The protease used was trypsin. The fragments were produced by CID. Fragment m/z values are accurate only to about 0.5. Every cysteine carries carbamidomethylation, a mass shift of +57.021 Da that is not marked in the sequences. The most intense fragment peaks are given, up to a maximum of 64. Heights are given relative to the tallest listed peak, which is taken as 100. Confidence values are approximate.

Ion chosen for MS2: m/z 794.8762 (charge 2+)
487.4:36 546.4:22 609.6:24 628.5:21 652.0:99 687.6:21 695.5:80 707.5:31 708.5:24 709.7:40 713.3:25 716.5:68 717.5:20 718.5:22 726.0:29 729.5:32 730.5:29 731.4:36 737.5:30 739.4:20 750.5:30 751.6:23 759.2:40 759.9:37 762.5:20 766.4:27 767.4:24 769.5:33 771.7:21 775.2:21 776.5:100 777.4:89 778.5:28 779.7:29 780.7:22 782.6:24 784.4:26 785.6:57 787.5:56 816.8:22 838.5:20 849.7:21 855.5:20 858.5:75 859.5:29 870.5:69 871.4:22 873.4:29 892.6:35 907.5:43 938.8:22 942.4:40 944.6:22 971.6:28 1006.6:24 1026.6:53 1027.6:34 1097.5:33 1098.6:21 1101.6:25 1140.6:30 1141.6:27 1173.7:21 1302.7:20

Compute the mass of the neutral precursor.
Neutral mass: 1587.738 Da; formula: (m/z − 1.00728) × 2.

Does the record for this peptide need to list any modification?
Modifications to report: none.

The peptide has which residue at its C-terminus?
Arginine, R.

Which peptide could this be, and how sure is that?
AGDGDSDLAAGLEELR
Confidence in the match: 99%

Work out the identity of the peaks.
y8	858.5
y6	716.5
precursor-H2O²⁺	785.6
y7	787.5
b8	731.4
b10	873.4
y8 iso1	859.5
y9	971.6
b9-H2O	784.4
b8-H2O	713.3
y4	546.4
y11	1173.7
y6 iso1	717.5
b10-H2O	855.5

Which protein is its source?
Uncharacterized protein (CHLRE_03g161550v5, A8IFZ1), residues 463 to 478.